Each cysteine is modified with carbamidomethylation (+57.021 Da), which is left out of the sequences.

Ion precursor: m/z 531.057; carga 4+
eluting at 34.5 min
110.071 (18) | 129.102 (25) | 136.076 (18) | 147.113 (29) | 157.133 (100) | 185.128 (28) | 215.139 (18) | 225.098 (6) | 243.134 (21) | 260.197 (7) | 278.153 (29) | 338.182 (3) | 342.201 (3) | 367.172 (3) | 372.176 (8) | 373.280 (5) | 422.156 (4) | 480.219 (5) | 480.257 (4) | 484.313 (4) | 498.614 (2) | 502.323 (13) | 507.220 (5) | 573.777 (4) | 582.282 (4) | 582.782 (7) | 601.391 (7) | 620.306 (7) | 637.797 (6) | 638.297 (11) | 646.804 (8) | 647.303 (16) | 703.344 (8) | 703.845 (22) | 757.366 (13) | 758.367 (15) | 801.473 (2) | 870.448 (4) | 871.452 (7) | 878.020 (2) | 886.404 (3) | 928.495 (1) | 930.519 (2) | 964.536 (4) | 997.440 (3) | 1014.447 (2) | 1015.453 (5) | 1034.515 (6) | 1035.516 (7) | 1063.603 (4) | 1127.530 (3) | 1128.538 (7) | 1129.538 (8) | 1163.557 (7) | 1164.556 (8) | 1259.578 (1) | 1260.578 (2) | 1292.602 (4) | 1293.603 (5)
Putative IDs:
  AASHLLSIHKVYEAVELLK, 99%
Share of listed intensity explained: 26%
Bond coverage: 11 of 18
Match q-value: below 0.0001
Protein: Gem-associated protein 5 (GEMIN5, Q8TEQ6)
Residues: 981-999
Taxon: Homo sapiens
Stretches of unproven order: A1-H4, L6-H9, E13-A14
Assignments: 110.071 immonium H; 129.102 y1-18; 136.076 immonium Y; 147.113 y1; 260.197 y2; 338.182 internal-SHL; 342.201 internal-VEL; 367.172 b4; 373.280 y3; 480.257 b5; 484.313 y4-18; 502.323 y4; 601.391 y5; 801.473 y7; 878.020 y15(2+); 930.519 b9; 964.536 y8; 1063.603 y9

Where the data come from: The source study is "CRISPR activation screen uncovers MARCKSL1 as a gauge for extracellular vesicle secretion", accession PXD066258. The sample was sourced from Homo sapiens. Digestion of the proteins employed trypsin. Fragmentation type: HCD.